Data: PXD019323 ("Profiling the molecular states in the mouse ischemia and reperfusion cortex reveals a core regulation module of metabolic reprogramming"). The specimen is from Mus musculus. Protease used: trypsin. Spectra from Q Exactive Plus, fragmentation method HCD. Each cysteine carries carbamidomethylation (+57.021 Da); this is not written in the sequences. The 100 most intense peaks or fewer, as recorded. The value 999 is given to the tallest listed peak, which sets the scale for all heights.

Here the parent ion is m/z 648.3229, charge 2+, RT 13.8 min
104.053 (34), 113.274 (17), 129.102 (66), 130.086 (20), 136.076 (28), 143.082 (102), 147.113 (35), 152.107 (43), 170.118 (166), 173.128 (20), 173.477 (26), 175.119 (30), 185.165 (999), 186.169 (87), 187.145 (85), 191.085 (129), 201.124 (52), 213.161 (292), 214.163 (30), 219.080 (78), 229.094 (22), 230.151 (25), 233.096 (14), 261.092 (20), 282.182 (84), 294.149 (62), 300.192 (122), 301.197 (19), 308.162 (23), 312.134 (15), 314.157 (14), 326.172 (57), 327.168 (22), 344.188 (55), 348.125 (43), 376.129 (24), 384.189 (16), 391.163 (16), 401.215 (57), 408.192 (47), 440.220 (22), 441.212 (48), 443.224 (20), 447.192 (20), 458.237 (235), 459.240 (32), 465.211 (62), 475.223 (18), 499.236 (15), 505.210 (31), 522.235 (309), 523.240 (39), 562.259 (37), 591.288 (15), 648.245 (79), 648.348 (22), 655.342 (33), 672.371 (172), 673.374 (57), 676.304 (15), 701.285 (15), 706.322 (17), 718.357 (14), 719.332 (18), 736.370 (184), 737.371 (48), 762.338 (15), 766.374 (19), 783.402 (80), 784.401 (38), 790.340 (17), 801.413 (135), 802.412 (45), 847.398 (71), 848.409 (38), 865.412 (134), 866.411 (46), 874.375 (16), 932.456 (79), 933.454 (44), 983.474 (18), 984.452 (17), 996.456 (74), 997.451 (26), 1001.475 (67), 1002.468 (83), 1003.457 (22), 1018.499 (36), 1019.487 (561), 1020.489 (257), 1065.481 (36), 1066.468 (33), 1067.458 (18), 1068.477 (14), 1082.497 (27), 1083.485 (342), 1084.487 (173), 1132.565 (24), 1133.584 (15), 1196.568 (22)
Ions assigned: 147.11 [y1] | 294.15 [y2] | 408.19 [y3] | 465.21 [y4] | 522.24 [y5] | 736.37 [y6] | 865.41 [y7] | 996.46 [y8] | 1083.49 [y9] | 1196.57 [y10] | 213.16 [b2] | 300.19 [b3] | 129.10 [y1-18] | 130.09 [y1-17] | 230.15 [y2-64] | 391.16 [y3-17] | 401.22 [y4-64] | 458.24 [y5-64] | 505.21 [y5-17] | 672.37 [y6-64] | 801.41 [y7-64] | 847.40 [y7-18] | 932.46 [y8-64] | 1019.49 [y9-64] | 1065.48 [y9-18] | 1066.47 [y9-17] | 1132.57 [y10-64] | 282.18 [b3-18] | 185.17 [a2] | 173.13 [int(IS-28)] | 191.09 [int(SM-28)] | 201.12 [int(IS)] | 219.08 [int(SM)] | 229.09 [int(GGN)] | 233.10 [int(ME-28)] | 261.09 [int(ME)] | 348.13 [int(SME)] | 376.13 [int(GGNM(+15.99))] | 443.22 [int(K(+86.04)GGN)] | 475.22 [int(MEK(+86.04))] | 562.26 [int(SMEK(+86.04))] | 104.05 [immonium M] | 186.17 [a2+i] | 214.16 [b2+i] | 301.20 [b3+i] | 459.24 [y5-64+i] | 523.24 [y5+i] | 673.37 [y6-64+i] | 737.37 [y6+i] | 802.41 [y7-64+i] | 848.41 [y7-18+i] | 866.41 [y7+i] | 933.45 [y8-64+i] | 997.45 [y8+i] | 1020.49 [y9-64+i] | 1084.49 [y9+i]
Suggested sequence: VISMEK(+86.04)GGNM(+15.99)K (good)
Modified residues: hydroxyisobutyrylation on K6 and oxidation on M10; Elemental formula: C53H94N14O19S2; Calculated monoisotopic mass: 1294.6261 Da; Matched intensity: 79%; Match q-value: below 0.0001; Order taken from the database: none